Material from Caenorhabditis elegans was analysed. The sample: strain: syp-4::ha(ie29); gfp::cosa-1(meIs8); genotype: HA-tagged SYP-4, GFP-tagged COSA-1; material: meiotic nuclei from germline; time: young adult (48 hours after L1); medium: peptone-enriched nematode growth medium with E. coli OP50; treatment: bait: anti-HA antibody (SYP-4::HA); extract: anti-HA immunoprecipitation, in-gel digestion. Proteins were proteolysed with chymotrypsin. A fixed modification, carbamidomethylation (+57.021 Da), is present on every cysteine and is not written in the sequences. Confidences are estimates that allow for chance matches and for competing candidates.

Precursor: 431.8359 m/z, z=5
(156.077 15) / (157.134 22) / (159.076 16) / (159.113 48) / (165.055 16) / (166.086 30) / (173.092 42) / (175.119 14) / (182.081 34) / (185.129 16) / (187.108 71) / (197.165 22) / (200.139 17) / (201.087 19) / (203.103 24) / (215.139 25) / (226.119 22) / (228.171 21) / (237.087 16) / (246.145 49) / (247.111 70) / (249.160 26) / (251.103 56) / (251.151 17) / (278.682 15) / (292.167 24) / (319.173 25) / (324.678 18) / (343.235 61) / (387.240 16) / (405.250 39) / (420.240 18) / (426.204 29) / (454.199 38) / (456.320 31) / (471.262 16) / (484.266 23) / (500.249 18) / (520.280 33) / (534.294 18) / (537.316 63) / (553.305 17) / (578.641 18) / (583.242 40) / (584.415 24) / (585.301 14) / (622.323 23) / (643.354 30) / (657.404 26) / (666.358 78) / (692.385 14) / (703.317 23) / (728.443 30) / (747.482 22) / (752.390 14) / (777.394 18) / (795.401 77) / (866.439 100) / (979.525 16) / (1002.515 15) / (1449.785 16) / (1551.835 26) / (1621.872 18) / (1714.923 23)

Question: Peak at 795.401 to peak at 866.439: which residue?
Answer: A difference of 71.038 is observed; it matches alanine (A), residue mass 71.037.

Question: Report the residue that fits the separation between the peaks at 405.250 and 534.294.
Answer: The interval measures 129.044 and matches glutamate (E), residue mass 129.043.

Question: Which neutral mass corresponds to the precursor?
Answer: Multiplying (m/z − 1.00728) by 5 gives a neutral mass of 2154.143 Da.

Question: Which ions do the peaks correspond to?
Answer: 182.081 (y1) | 537.316 (y4) | 666.358 (y5) | 795.401 (y6) | 866.439 (y7) | 979.525 (y8) | 1449.785 (y12) | 1621.872 (y14) | 292.167 (b2) | 405.250 (b3) | 534.294 (b4) | 324.678 (y5-H2O^2+) | 777.394 (y6-H2O) | 387.240 (b3-H2O)

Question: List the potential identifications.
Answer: KYLEATGRKEIAEEARKY
ID confidence: firm

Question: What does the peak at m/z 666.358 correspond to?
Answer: It is y5 at m/z 666.358: the last 5 residues (EARKY), charge 1+.

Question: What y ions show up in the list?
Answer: y1, y4, y5, y6, y7, y8, y12 and y14.

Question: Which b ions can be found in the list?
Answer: b2, b3 and b4.